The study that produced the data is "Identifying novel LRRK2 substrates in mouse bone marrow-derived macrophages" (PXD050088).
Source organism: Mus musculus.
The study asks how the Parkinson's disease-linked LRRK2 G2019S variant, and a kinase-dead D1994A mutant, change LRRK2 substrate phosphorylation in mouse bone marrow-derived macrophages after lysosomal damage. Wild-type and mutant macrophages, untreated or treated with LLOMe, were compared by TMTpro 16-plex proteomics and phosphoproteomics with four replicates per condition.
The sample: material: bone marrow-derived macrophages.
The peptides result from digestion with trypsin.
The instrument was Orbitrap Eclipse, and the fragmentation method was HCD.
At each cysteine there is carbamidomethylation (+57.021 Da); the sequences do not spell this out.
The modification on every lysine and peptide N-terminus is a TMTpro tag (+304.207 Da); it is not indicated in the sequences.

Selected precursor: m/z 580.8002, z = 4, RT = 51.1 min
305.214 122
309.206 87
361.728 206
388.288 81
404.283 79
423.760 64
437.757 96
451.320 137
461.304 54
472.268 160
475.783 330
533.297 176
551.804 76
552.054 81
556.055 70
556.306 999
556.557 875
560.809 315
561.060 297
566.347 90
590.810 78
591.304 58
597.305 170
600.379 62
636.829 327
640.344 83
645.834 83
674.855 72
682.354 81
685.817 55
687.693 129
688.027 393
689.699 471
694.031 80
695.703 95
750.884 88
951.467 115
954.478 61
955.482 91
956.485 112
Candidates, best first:
1) VGRQES(+79.97)VDDLDRDK | 99%
Modified residues: phosphorylation on S6; Formula: C81[13C]14H161N24[15N]4O36P; Calculated monoisotopic mass: 2319.1717 Da; Mass error: -0.0 ppm; Bonds covered: 11 of 13; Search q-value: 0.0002; Source protein: Microtubule-associated serine/threonine-protein kinase 4 (Mast4, Q811L6); Position in protein: 1516-1529; Species: Mus musculus; Neutral mass: 2319.172 Da
Annotated peaks: y1 (451.320); y2 (566.347); y3²⁺ (361.728); y5²⁺ (475.783); y6²⁺ (533.297); y7²⁺ (590.810); y8²⁺ (640.344); b1 (404.283); b2 (461.304); b3²⁺ (309.206); b5²⁺ (437.757); b9²⁺ (685.817); y9-H3PO4²⁺ (674.855); b3-NH3 (600.379); b6-H3PO4²⁺ (472.268); b9-H3PO4²⁺ (636.829); b11-H3PO4²⁺ (750.884); prec-H3PO4⁴⁺ (556.306); cleaved tag (305.214); prec-H3PO4⁴⁺ iso1 (556.557)